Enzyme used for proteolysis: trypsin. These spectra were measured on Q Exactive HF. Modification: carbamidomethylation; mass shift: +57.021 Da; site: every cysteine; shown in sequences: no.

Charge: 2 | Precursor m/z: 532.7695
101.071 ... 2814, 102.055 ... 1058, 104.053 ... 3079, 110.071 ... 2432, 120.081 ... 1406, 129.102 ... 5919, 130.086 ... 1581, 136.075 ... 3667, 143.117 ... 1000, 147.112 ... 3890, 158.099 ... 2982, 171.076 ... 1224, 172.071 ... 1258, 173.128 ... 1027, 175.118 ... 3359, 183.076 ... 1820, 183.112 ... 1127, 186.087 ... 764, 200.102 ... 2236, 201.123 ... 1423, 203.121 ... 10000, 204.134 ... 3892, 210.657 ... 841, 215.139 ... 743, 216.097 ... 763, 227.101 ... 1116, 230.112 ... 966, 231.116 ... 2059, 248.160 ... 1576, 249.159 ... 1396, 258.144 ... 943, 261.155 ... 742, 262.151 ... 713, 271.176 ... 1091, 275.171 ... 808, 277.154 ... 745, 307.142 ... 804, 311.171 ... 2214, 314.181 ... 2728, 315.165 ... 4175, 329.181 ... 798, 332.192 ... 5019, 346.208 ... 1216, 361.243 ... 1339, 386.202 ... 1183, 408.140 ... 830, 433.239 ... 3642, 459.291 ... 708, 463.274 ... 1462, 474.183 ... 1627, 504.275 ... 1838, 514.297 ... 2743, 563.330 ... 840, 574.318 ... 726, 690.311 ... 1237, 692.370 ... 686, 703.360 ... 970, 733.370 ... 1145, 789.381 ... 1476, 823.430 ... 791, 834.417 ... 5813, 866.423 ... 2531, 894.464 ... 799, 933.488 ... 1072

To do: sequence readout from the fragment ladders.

Precursor neutral mass is 1063.524 Da (m/z 532.7695, charge state 2+).

y series, reading in from the C-terminus, initial value water plus a proton (19.018):
y1 147.112: +128.094 = K
y2 248.160: +101.048 = T
y3 361.243: +113.083 = L/I
y(n) 733.370: +372.127 = a gap (residues unknown)
y(n) 834.417: +101.047 = T
y(n) 933.488: +99.071 = V
From the last y ion to the intact peptide (MH+): 131.04 = M

From these steps alone: MVT<372.127>LTK. L is written for L/I.

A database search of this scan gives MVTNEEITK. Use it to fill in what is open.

NEE weighs 372.128, for the gap of 372.127.
Whole peptide: calculated 1063.522 Da, measured 1063.524.

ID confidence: near certain, 99%
Peak identities: 102.06 -> imm. E | 104.05 -> imm. M | 129.10 -> y1-H2O | 130.09 -> y1-NH3 | 147.11 -> y1 | 203.12 -> a2 | 231.12 -> b2 | 248.16 -> y2 | 315.17 -> internal VTN | 361.24 -> y3 | 474.18 -> internal TNEE | 733.37 -> y6 | 834.42 -> y7 | 933.49 -> y8
Another precursor seems to contribute: AQYEDIAQK [z=2] - 200.10 -> b2 | 275.17 -> y2 | 346.21 -> y3 | 459.29 -> y4 | 574.32 -> y5 | 703.36 -> y6 | 866.42 -> y7